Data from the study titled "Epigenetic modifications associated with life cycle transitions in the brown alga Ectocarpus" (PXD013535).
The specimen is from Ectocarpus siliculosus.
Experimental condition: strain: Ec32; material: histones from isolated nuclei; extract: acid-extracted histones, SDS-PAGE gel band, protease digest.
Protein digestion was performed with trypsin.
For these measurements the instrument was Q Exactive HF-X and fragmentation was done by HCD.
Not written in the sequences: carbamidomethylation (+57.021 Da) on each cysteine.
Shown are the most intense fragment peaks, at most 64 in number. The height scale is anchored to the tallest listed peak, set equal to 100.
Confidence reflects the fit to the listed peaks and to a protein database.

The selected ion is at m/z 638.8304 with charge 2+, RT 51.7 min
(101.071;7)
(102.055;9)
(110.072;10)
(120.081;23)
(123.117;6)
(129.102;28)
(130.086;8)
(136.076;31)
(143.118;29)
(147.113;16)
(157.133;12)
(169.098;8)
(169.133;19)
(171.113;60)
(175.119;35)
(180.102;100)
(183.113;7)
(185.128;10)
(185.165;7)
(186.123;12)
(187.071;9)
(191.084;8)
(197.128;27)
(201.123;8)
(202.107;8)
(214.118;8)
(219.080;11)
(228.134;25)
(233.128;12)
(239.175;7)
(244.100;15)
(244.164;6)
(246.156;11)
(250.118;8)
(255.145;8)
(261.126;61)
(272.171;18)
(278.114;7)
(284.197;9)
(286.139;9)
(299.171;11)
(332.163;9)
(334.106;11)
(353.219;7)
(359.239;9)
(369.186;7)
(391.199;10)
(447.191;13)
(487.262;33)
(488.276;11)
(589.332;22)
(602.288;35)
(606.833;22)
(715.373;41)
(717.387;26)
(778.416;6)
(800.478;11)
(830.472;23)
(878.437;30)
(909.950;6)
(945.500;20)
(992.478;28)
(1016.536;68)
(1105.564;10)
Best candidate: LM(ox)ADLQTELAR
Probability correct: 99%
Modified residues: oxidation on M2
Precursor error: -2.4 ppm
Intensity explained: 32%
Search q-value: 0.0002
Protein's organism: Ectocarpus siliculosus
Precursor neutral mass: 1275.646 Da
Residues the ladder does not order: L1-M2, T7-E8
Fragment annotation:
(101.071;7) [Q immonium]
(102.055;9) [E immonium]
(110.072;10) [?]
(120.081;23) [?]
(123.117;6) [?]
(129.102;28) [?]
(130.086;8) [?]
(136.076;31) [?]
(143.118;29) [?]
(147.113;16) [?]
(157.133;12) [?]
(169.098;8) [?]
(169.133;19) [?]
(171.113;60) [?]
(175.119;35) [y1]
(180.102;100) [?]
(183.113;7) [?]
(185.128;10) [?]
(185.165;7) [?]
(186.123;12) [?]
(187.071;9) [?]
(191.084;8) [?]
(197.128;27) [b2-CH4SO]
(201.123;8) [?]
(202.107;8) [?]
(214.118;8) [?]
(219.080;11) [?]
(228.134;25) [?]
(233.128;12) [a2]
(239.175;7) [?]
(244.100;15) [?]
(244.164;6) [?]
(246.156;11) [y2]
(250.118;8) [?]
(255.145;8) [?]
(261.126;61) [b2]
(272.171;18) [?]
(278.114;7) [?]
(284.197;9) [?]
(286.139;9) [?]
(299.171;11) [?]
(332.163;9) [b3]
(334.106;11) [internal M(ox)AD]
(353.219;7) [?]
(359.239;9) [y3]
(369.186;7) [?]
(391.199;10) [?]
(447.191;13) [b4]
(487.262;33) [?]
(488.276;11) [?]
(589.332;22) [y5]
(602.288;35) [?]
(606.833;22) [precursor-CH4SO²⁺]
(715.373;41) [?]
(717.387;26) [y6]
(778.416;6) [?]
(800.478;11) [?]
(830.472;23) [y7]
(878.437;30) [?]
(909.950;6) [?]
(945.500;20) [y8]
(992.478;28) [?]
(1016.536;68) [y9]
(1105.564;10) [?]